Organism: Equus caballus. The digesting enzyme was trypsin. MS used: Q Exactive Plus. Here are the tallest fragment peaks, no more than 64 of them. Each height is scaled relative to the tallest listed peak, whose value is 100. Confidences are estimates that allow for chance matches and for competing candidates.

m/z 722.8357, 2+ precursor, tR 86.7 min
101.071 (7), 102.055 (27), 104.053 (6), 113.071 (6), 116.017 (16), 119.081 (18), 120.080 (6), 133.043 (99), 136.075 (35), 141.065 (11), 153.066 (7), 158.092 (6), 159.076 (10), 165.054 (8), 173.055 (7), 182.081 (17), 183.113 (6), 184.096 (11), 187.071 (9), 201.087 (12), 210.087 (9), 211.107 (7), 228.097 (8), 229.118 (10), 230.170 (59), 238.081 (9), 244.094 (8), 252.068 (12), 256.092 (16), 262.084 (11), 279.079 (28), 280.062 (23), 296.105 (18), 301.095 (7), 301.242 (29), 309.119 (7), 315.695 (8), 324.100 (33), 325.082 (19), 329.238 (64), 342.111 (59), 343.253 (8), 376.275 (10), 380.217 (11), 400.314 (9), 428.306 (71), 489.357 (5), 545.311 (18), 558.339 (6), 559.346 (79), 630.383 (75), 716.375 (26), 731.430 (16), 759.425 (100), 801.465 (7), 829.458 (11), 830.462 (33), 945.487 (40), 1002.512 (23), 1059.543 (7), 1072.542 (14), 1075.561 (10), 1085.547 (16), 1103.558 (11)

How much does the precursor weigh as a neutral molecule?
The expression (m/z − 1.00728) × 2 evaluates to 1443.657 Da.

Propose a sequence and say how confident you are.
[TMT6plex]-VVMAEADGTC[Carbamidomethyl]Y (prob. 99%)

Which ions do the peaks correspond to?
  182.081 y1
  342.111 y2
  329.238 b1
  428.306 b2
  559.346 b3
  630.383 b4
  759.425 b5
  830.462 b6
  945.487 b7
  1002.512 b8
  1103.558 b9
  324.100 y2-H2O
  1085.547 b9-H2O
  301.242 a1
  400.314 a2
  731.430 a5
  1075.561 a9
  141.065 internal-GT-H2O
  159.076 internal-GT
  173.055 internal-DG
  187.071 internal-AD
  201.087 internal-AE
  244.094 internal-ADG
  262.084 internal-TC[Carbamidomethyl]
  102.055 imm(E)
  104.053 imm(M)
  133.043 imm(C(cam))
  136.075 imm(Y)
  230.170 tag ion

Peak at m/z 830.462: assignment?
That's b6 at m/z 830.462, in other words the first 6 residues (VVMAEA), charge 1+.

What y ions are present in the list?
y1 and y2.

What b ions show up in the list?
b1, b2, b3, b4, b5, b6, b7, b8 and b9.

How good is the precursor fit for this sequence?
Computed m/z 722.8361, giving -0.6 ppm error.